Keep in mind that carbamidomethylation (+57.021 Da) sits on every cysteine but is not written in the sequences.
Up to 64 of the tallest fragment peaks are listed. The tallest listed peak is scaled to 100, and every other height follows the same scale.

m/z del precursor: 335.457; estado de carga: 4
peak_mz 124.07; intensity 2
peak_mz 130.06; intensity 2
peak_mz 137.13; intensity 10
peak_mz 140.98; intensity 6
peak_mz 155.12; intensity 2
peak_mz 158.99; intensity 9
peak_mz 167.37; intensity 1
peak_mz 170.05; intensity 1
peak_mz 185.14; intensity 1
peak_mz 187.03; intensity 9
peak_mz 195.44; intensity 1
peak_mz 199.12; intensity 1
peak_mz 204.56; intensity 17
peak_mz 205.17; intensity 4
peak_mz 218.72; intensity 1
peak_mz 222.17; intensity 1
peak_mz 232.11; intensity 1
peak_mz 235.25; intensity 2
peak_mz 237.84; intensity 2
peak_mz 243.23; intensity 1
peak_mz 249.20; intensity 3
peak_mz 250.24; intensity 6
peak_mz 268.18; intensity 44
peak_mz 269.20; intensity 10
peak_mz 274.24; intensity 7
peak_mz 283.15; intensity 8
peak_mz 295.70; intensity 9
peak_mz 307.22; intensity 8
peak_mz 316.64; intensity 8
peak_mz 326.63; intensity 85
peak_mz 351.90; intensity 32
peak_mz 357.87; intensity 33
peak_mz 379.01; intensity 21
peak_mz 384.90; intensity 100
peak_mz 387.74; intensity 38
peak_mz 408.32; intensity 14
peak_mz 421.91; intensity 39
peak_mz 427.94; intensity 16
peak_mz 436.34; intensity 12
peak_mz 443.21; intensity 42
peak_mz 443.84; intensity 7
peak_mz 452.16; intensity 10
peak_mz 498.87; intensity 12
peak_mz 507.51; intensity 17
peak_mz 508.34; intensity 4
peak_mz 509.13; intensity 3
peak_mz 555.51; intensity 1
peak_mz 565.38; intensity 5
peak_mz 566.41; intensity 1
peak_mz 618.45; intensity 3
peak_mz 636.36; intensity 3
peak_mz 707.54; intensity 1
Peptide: GEK(+8.01)LEAAIK(+8.01)DLK(+8.01) 0.99
Calculated monoisotopic mass: 1337.7981 Da | Source protein: Phosphoglycerate kinase (pgk, A6QF82) | Protein positions: 97-108 | Organism: Staphylococcus aureus
Fragment annotation:
- 384.90: y10 3+
- 268.18: y2
- 387.74: y7 2+
- 357.87: b10 3+
- 427.94: y11 3+
- 408.32: a4
- 436.34: b4
- 137.13: y1-H2O
- 452.16: y8 2+
- 187.03: b2
- 158.99: a2
- 316.64: y5 2+
- 283.15: b5 2+
- 250.24: y2-H2O
- 565.38: b5
- 636.36: b6
- 235.25: y6 3+
- 155.12: y1
- 566.41: b5 isotope

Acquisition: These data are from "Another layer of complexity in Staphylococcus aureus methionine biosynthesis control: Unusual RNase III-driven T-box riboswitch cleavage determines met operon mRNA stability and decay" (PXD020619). Species of origin: Staphylococcus aureus subsp. aureus str. Newman. Experimental condition: strain: Newman; material: cells; medium: chemically defined medium without methionine; treatment: methionine addition after methionine deprivation; dose: 10 mM methionine. Digested with trypsin. Expect fragment mass errors of up to 0.5 m/z.